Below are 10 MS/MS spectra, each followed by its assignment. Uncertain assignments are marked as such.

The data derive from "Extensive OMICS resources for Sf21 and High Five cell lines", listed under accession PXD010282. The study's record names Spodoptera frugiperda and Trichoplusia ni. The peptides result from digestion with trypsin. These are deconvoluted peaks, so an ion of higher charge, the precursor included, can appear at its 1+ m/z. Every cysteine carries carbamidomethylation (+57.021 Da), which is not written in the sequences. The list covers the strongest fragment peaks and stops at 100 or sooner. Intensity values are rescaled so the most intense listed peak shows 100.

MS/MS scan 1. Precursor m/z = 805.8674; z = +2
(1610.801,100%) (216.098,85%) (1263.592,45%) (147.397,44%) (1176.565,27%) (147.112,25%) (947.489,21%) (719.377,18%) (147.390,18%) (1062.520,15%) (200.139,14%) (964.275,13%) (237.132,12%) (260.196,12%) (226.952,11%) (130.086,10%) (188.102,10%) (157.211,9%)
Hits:
1) TNMSNDDICDALIK at M+1 (0.99)
Modified residues: only the fixed ones; Chemical formula: C64H108N18O26S2; Explained intensity: 55%; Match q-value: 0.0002; Order not fixed by the main ion series: T1-N2, D7-I8, C9-L12
Interpreted peaks:
y1-NH3: 130.086
y1: 147.112
a2: 188.102
b2: 216.098
y2: 260.196
y6: 719.377
y8: 947.489
y9: 1062.520
y10: 1176.565
y11: 1263.592

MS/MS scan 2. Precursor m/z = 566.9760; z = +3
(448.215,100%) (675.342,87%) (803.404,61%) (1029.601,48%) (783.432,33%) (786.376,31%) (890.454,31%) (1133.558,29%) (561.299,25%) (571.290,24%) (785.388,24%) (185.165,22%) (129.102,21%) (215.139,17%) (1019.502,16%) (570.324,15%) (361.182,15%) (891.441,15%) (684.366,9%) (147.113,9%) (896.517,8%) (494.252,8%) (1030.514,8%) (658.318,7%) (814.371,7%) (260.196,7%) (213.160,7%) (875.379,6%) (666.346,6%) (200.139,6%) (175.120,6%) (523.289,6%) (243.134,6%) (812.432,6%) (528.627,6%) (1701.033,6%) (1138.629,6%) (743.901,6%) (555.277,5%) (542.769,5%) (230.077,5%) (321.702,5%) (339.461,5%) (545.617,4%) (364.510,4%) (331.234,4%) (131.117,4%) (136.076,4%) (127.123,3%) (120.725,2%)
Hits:
1) VIKNN[Deamidated]VGGLQNISGER (0.60)
2) VIKN[Deamidated]NVGGLQNISGER (0.40)
Interpreted peaks for the first candidate:
y1: 175.120
a2: 185.165
b2: 213.160
internal-NN[Deamidated]: 230.077
y3: 361.182
y4: 448.215
y5: 561.299
b5: 570.324
y6-NH3: 658.318
y6: 675.342
b8: 783.432
y7-H2O: 785.388
y7-NH3: 786.376
y7: 803.404
b9: 896.517
b11: 1138.629

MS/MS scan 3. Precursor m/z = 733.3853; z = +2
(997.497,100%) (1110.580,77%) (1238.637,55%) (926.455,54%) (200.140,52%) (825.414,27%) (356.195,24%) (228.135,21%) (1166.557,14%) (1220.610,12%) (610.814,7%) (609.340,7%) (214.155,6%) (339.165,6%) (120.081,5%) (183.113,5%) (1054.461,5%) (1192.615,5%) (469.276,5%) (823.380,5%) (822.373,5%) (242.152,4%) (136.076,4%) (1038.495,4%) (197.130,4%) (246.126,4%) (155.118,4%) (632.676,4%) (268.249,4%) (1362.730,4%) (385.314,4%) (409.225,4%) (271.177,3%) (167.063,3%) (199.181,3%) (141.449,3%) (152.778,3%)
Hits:
1) NIQLATSEISSFR (0.99)
Modified residues: none; Chemical formula: C63H104N18O22; Explained intensity: 84%; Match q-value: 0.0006; Order not fixed by the main ion series: N1-I2, S7-E8, I9-S10, S11-R13
Interpreted peaks:
immonium F: 120.081
a2: 200.140
internal-IQ-CO: 214.155
b2: 228.135
internal-IQ: 242.152
b3-NH3: 339.165
b3: 356.195
y3: 409.225
b4: 469.276
y5: 609.340
y11-H2O^2+: 610.814
y7: 825.414
y8: 926.455
y9: 997.497
y10: 1110.580
y11-H2O: 1220.610
y11: 1238.637

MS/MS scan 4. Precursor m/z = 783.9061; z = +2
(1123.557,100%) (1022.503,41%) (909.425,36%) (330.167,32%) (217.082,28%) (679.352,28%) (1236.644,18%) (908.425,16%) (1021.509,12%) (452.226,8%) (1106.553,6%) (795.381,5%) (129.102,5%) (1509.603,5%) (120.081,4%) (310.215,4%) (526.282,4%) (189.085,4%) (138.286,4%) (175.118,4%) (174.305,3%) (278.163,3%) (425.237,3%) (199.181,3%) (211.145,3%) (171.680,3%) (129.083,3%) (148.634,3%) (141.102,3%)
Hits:
1) TDLLTLNDNINYR at M+2 (0.99)
Modified residues: none; Chemical formula: C67H109N19O24; Explained intensity: 45%; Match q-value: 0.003; Order not fixed by the main ion series: T1-D2, L4-T5, N7-D8, N9-I10, N11-Y12
Interpreted peaks:
y1: 175.118
a2: 189.085
b2: 217.082
b3: 330.167
b4-H2O: 425.237
y3: 452.226
b5-H2O: 526.282
y5: 679.352
y7: 908.425
y7 M+1: 909.425
y8: 1021.509

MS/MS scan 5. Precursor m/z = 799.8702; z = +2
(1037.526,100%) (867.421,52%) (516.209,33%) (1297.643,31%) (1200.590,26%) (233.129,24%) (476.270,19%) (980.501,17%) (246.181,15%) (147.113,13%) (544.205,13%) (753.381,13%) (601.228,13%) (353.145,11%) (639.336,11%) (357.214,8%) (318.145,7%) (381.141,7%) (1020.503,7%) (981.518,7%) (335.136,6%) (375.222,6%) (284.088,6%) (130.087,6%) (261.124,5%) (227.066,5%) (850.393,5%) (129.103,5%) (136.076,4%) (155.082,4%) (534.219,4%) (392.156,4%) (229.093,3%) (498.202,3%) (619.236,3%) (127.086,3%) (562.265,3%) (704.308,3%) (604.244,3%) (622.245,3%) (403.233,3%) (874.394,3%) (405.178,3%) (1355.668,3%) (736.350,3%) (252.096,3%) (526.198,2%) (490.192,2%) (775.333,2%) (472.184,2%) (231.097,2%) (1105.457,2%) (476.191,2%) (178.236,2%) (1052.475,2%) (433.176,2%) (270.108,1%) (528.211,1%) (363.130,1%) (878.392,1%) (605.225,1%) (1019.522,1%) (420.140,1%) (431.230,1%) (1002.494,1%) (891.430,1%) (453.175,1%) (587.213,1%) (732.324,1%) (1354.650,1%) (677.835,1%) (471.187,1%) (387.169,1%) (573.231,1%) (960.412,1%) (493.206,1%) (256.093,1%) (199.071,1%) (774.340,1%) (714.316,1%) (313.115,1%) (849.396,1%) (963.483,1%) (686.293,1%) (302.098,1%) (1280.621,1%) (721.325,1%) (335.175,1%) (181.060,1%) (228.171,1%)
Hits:
1) EN[Deamidated]GPYGINNYTEVK (0.98)
Modified residues: deamidation on N2; Chemical formula: C70H103N17O26; Explained intensity: 77%; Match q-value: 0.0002; Order not fixed by the main ion series: E1-N2
Interpreted peaks:
internal-GP-CO: 127.086
y1-H2O: 129.103
y1-NH3: 130.087
immonium Y: 136.076
y1: 147.113
internal-GP: 155.082
b2-H2O: 227.066
y2-H2O: 228.171
internal-NN: 229.093
internal-TE: 231.097
internal-PY-CO: 233.129
y2: 246.181
internal-PY: 261.124
internal-N[Deamidated]GP: 270.108
b3-H2O: 284.088
b3: 302.098
internal-GPY: 318.145
y3-H2O: 357.214
y3: 375.222
b4-H2O: 381.141
internal-NNY: 392.156
internal-PYGI: 431.230
y4: 476.270
internal-NNYT: 493.206
b5-H2O: 544.205
b6-H2O: 601.228
b6: 619.236
y5: 639.336
y12^2+: 677.835
b7-H2O: 714.316
b7: 732.324
y6-NH3: 736.350
y6: 753.381
y7-NH3: 850.393
y7: 867.421
b9: 960.412
y8-NH3: 963.483
y8: 980.501
y9-H2O: 1019.522
y9-NH3: 1020.503
y9: 1037.526
b10-H2O: 1105.457
y10: 1200.590
y11-NH3: 1280.621
y11: 1297.643

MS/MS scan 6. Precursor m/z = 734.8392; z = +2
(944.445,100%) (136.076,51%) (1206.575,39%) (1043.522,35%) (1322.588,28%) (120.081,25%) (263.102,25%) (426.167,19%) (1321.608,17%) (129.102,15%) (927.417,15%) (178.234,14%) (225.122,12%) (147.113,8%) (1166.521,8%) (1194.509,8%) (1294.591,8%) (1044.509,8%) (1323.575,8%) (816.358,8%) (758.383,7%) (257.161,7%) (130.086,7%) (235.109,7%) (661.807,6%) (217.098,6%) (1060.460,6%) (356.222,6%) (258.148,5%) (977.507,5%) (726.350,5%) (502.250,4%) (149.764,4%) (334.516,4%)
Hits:
1) FDYVGELNYAQK and a sodium ion in place of a proton (+21.982 Da), position not fixed by the fragments (0.90)
Interpreted peaks:
immonium F: 120.081
y1-H2O: 129.102
y1-NH3: 130.086
immonium Y: 136.076
y1: 147.113
a2: 235.109
y2-H2O: 257.161
y2-NH3: 258.148
b2: 263.102
b3: 426.167
y8-NH3: 927.417
y8: 944.445
y9: 1043.522
a10: 1166.521
b10: 1194.509
y10: 1206.575
y11: 1321.608

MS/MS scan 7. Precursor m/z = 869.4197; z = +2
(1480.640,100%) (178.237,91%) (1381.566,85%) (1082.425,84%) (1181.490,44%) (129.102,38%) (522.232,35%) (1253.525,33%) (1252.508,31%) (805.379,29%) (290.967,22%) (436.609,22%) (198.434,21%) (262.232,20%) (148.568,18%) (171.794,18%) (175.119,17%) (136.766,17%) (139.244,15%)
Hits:
1) KKVEAVMENADMSER at M+1 (0.99)
Modified residues: none; Chemical formula: C70H121N21O26S2; Explained intensity: 49%; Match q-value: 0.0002; Order not fixed by the main ion series: E4-A5, M7-D11, M12-E14
Interpreted peaks:
y1: 175.119
y4: 522.232
y9: 1082.425
y10: 1181.490
y12: 1381.566
y13: 1480.640

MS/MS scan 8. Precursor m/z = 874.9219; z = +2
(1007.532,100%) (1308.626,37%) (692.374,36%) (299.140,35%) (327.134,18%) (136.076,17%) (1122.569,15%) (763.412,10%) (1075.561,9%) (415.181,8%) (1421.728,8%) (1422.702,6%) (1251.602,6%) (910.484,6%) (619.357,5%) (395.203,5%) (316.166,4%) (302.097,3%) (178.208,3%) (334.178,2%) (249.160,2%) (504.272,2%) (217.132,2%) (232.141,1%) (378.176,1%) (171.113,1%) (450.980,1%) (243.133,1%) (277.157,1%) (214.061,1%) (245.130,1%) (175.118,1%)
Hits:
1) YYLGEDPFAPSIYGR at M+1 (0.99)
Modified residues: none; Chemical formula: C83H114N18O24; Explained intensity: 90%; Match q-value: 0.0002; Order not fixed by the main ion series: P10-I12
Interpreted peaks:
immonium Y: 136.076
internal-LG: 171.113
y1: 175.118
internal-PF-CO: 217.132
y2: 232.141
internal-PF: 245.130
internal-YL-CO: 249.160
internal-YL: 277.157
a2: 299.140
internal-GED: 302.097
internal-PFA: 316.166
b2: 327.134
internal-YLG: 334.178
y3-NH3: 378.176
y3: 395.203
internal-LGED: 415.181
y9^2+: 504.272
y6: 692.374
y7: 763.412
y8: 910.484
y9: 1007.532
y10: 1122.569
y11: 1251.602
y12: 1308.626

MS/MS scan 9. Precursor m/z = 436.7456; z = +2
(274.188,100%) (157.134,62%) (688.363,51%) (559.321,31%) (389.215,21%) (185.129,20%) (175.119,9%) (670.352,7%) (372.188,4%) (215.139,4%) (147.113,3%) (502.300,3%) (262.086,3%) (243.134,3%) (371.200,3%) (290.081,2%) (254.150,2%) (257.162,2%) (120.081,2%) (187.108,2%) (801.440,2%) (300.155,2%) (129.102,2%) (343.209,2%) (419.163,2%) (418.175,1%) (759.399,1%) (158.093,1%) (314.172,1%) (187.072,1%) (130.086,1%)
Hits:
1) ALEGIN[Deamidated]VR (0.99)
Modified residues: deamidation on N6; Chemical formula: C37H65N11O13; Explained intensity: 93%; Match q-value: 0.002; Order not fixed by the main ion series: none
Interpreted peaks:
a2: 157.134
y1-NH3: 158.093
y1: 175.119
b2: 185.129
internal-EG: 187.072
internal-LE-CO: 215.139
internal-LE: 243.134
y2-NH3: 257.162
y2: 274.188
internal-LEG: 300.155
b3: 314.172
y3-NH3: 372.188
y3: 389.215
y4: 502.300
y5: 559.321
y6-H2O: 670.352
y6: 688.363
y7: 801.440

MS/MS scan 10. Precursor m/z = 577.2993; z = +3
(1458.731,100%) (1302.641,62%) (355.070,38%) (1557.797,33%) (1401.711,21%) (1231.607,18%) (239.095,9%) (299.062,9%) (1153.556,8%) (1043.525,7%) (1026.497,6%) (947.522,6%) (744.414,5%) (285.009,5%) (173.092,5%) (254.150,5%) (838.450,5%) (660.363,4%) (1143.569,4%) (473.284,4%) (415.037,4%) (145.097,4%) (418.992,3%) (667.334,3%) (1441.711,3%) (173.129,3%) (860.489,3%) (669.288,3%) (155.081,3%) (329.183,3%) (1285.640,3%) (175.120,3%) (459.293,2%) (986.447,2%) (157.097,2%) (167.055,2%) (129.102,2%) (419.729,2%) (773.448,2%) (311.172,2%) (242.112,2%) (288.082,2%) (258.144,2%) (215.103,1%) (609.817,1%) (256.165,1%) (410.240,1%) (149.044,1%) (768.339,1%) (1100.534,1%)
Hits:
1) ATVGVASTPSDRDANLR (0.99)
Modified residues: none; Chemical formula: C70H120N24O27; Explained intensity: 69%; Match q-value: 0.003; Order not fixed by the main ion series: A1-T2, S7-T8, P9-D11, R12-D13, A14-L16
Interpreted peaks:
internal-VG-CO: 129.102
a2: 145.097
b2-H2O: 155.081
internal-VG: 157.097
b2: 173.092
y1: 175.120
b3-H2O: 254.150
internal-VGV: 256.165
internal-TVG: 258.144
b4-H2O: 311.172
b4: 329.183
b5-H2O: 410.240
y4: 473.284
y6: 744.414
y9-NH3: 1026.497
y9: 1043.525
y11: 1231.607
y12: 1302.641
y13: 1401.711
y14-NH3: 1441.711
y14: 1458.731
y15: 1557.797